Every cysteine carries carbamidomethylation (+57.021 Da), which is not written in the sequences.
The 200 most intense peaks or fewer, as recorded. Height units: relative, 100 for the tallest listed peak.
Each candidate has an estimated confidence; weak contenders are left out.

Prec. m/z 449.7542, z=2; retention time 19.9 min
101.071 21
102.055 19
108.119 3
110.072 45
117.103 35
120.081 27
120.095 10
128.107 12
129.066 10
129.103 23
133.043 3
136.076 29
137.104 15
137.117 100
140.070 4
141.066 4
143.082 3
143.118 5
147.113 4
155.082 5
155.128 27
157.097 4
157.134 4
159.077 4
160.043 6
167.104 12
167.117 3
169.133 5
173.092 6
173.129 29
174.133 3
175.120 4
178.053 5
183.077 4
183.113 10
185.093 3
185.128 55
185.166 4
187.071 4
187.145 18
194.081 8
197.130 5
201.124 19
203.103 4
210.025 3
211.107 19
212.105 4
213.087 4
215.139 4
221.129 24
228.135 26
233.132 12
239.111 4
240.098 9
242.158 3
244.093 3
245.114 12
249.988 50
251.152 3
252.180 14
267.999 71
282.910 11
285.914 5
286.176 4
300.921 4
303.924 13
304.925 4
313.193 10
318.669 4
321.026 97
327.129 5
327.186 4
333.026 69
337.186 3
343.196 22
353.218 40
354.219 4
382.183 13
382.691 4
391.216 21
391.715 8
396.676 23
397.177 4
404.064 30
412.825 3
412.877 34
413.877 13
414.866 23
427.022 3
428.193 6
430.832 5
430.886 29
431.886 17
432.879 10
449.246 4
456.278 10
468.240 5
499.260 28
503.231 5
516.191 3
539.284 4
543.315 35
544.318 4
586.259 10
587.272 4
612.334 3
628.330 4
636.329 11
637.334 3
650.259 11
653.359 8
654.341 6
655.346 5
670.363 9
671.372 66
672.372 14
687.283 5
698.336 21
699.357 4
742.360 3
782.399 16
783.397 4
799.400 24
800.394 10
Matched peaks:
ion	m/z
y1 +R(+10)	185.128
y2 +T	286.176
y3 +G	343.196
y4 +L	456.278
y5 +S	543.315
y6 +Q	671.372
b2 +VQ	228.135
y1-18	167.117
y6-18	653.359
y6-17	654.341
y6-18^2	327.186
y7-17	782.399
y7-18^2	391.216
b2-17	211.107
b5-17	539.284
immonium Q	101.071
y7-18^2 iso1	391.715
y5 iso1	544.318
y6 iso1	672.372
y7-17 iso1	783.397
Matches:
1. VQQSLGTR(+10) | almost certain, 99%
Modified residues: a heavy SILAC label on R8 | Theoretical neutral mass: 897.4907 Da | Mass error: +3.4 ppm | Cleavages seen: 6 of 7 | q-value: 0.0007 | Observed mass: 897.494 Da | Order not fixed by the main ion series: V1-Q2

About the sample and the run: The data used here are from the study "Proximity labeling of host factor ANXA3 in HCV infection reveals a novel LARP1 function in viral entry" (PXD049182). Protease: trypsin. Data were collected with HCD fragmentation on Q Exactive.